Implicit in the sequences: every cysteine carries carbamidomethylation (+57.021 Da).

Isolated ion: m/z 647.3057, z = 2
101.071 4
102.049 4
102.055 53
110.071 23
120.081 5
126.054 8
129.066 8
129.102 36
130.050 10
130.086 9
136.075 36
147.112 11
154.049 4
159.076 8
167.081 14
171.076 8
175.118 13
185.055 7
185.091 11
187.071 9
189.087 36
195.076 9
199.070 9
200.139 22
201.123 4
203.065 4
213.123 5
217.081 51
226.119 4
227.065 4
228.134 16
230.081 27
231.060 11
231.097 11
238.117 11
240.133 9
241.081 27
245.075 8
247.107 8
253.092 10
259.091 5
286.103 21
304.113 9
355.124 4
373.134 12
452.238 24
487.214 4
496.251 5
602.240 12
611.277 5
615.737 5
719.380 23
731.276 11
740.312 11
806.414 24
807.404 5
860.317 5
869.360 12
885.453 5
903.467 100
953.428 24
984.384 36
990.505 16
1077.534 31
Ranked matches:
- SESSPSAPFGATR (very high)
PTMs: none
Formula: C54H84N16O21
Theoretical neutral mass: 1292.5997 Da
Bond coverage: 6 of 12
Taxon: Mytilus edulis
Precursor neutral mass: 1292.597 Da
Ion assignments: imm(E) at 102.06, imm(F) at 120.08, y1 at 175.12, a2 at 189.09, b2-H2O at 199.07, b2 at 217.08, b3-H2O at 286.10, b3 at 304.11, b4-H2O at 373.13, y9^2+ at 452.24, y7 at 719.38, y8 at 806.41, y9-H2O at 885.45, y9 at 903.47, y10 at 990.51, y11 at 1077.53

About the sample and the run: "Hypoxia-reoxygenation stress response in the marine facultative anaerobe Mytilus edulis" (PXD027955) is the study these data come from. The sample was obtained from Mytilus edulis. The sample: material: digestive gland mitochondria; extract: phosphoprotein enrichment; treatment: hypoxia-reoxygenation (10 min anoxia, 15 min reoxygenation). Digested with trypsin. Instrument | Q Exactive.